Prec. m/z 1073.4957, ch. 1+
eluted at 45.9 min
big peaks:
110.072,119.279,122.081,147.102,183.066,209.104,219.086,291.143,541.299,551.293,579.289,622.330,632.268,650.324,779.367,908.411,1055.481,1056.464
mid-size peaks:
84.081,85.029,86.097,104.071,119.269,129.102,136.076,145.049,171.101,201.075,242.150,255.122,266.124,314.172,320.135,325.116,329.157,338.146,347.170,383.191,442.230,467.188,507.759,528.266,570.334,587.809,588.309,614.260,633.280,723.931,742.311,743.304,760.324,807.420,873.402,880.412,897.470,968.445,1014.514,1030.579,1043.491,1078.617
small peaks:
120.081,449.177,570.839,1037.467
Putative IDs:
1) AEIQHAEEF, 99%
PTMs: none
Molecular formula: C47H68N12O17
Monoisotopic mass: 1072.4825 Da
Precursor mass error: +5.5 ppm
Share of listed intensity explained: 57%
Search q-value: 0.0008
Source protein: H/ACA ribonucleoprotein complex subunit DKC1 (DKC1, O60832)
Position in protein: 28-36
Ion assignments: 86.097 is immonium L/I, 110.072 is immonium H, 120.081 is immonium F, 209.104 is internal HA, 242.150 is internal IQ, 266.124 is internal QH, 314.172 is b3, 320.135 is internal HAE-H2O, 338.146 is internal HAE, 442.230 is b4, 467.188 is internal HAEE, 551.293 is a5, 579.289 is b5, 614.260 is y5-H2O, 622.330 is a6, 632.268 is y5, 650.324 is b6, 742.311 is y6-H2O, 743.304 is y6-NH3, 760.324 is y6, 779.367 is b7, 873.402 is y7, 880.412 is a8, 908.411 is b8, 1055.481 is prec-H2O, 1056.464 is prec-NH3

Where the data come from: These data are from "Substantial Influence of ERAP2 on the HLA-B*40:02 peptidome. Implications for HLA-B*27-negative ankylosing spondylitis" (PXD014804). The sample comes from Homo sapiens. Prep note: protease digestion skipped. MS/MS on Q Exactive, fragmentation by HCD.